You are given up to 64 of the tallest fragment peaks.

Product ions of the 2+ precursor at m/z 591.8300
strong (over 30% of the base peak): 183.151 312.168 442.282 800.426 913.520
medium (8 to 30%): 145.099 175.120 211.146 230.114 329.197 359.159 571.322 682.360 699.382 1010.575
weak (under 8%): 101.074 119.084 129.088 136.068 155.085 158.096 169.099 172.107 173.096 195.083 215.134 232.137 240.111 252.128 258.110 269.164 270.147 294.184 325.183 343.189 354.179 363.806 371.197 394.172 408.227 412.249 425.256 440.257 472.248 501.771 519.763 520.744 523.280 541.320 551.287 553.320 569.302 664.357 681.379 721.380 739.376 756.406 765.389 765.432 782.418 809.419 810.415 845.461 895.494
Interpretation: TAPITQELPGR, 0.99
Molecular formula: C51H87N15O17 | Error: +4.2 ppm | Source protein: 5-methyltetrahydropteroyltriglutamate--homocysteine methyltransferase (metE, Q8NRB3) | Protein's organism: Corynebacterium glutamicum | Residues whose order the peaks leave open: T1-A2
Peak annotations: {"800.43": "y7", "183.15": "PI-28 internal", "312.17": "y3-17", "913.52": "y8", "442.28": "y4", "329.20": "y3", "145.10": "a2", "211.15": "PI internal", "571.32": "y5", "699.38": "y6", "230.11": "TQ internal", "1010.58": "y9", "682.36": "y6-17", "175.12": "y1", "359.16": "TQE internal", "782.42": "y7-18", "173.10": "b2", "425.26": "y4-17", "681.38": "y6-18", "553.32": "y5-18", "270.15": "b3", "232.14": "y2", "371.20": "QEL internal", "440.26": "PITQ internal", "258.11": "QE internal", "155.09": "b2-18", "158.10": "y1-17", "169.10": "AP internal", "895.49": "y8-18"}

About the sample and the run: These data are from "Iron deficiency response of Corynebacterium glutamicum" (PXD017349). Sample: Corynebacterium glutamicum ATCC 13032. Experimental condition: strain: ATCC 13032; genotype: wild type; material: cells; medium: glucose minimal medium; time: late exponential phase; treatment: regular iron; dose: 36 µM iron. The protease used was trypsin. Spectra from TripleTOF 6600.